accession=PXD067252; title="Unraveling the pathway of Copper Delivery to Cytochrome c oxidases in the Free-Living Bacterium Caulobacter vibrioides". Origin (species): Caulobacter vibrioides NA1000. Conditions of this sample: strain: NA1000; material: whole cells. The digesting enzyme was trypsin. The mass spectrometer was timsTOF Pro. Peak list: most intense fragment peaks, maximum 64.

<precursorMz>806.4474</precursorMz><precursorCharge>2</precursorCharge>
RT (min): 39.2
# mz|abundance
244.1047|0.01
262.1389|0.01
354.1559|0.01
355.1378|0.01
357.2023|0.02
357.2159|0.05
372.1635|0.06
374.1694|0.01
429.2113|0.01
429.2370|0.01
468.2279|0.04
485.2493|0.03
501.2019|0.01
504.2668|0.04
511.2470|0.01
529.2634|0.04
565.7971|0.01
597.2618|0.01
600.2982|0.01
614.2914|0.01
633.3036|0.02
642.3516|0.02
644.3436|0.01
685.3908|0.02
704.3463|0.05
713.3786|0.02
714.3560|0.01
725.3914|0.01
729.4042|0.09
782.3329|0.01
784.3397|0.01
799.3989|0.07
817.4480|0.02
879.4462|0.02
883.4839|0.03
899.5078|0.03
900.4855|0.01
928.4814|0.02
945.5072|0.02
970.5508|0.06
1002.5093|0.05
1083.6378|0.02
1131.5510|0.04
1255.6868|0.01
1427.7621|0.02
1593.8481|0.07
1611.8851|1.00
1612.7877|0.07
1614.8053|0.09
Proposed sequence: KLDGDIAGLPGVFGPR, probability 0.90
Modified residues: none
Formula: C73H118N20O21
Mass error: +1.4 ppm
Explained intensity: 60%
Bond coverage: 5 of 15
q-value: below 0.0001
Source protein: Methyltransferase (CCNA_01056, A0A0H3C6D5)
Species: Caulobacter vibrioides
Order not fixed by the main ion series: K1-D3, G4-D5, G8-L9, P10-R16
Assigned peaks: parent (1611.8851) | y7 (729.4042) | y10 (970.5508) | b3 (357.2159) | b5 (529.2634) | y9 (899.5078) | b9 (883.4839) | b6 (642.3516) | y11 (1083.6378) | a7 (685.3908) | b7 (713.3786) | y13 (1255.6868) | b5-H2O (511.2470)